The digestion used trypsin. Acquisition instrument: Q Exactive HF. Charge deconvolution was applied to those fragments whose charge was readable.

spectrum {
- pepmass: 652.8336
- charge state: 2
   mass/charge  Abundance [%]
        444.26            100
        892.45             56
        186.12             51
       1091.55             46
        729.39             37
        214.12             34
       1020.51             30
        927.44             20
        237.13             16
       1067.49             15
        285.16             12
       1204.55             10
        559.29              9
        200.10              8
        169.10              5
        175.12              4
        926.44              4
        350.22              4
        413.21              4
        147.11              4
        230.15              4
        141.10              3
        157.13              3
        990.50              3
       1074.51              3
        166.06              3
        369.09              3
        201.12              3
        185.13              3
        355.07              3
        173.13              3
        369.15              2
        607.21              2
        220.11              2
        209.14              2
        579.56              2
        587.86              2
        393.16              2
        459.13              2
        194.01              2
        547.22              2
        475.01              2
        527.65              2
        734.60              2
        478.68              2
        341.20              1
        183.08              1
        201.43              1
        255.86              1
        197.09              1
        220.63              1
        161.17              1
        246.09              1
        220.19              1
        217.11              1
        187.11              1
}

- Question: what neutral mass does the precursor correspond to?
  Taking the proton mass 1.00728 off the m/z and then multiplying by 2 gives 1303.653 Da.

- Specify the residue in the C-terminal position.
  Residue: arginine (R).

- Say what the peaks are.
  - 175.12: y1
- 444.26: y4
- 559.29: y5
- 729.39: y7
- 892.45: y8
- 1020.51: y9
- 1091.55: y10
- 214.12: b2
- 285.16: b3
- 413.21: b4
- 197.09: b2-NH3
- 186.12: a2
- 141.10: internal PA-CO
- 169.10: internal PA
- 200.10: internal AQ

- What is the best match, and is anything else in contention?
  NVAQYGLDPATR (firm)

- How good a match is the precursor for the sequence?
  Against the calculated m/z of 652.8333, the error is +0.4 ppm.

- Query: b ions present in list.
  b2, b3 and b4.

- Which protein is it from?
  [F-actin]-monooxygenase MICAL1 (Mical1, Q8VDP3), residues 454 to 465.

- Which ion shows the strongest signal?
  m/z 444.26 corresponds to y4, i.e. the last 4 residues (PATR), charge 1+.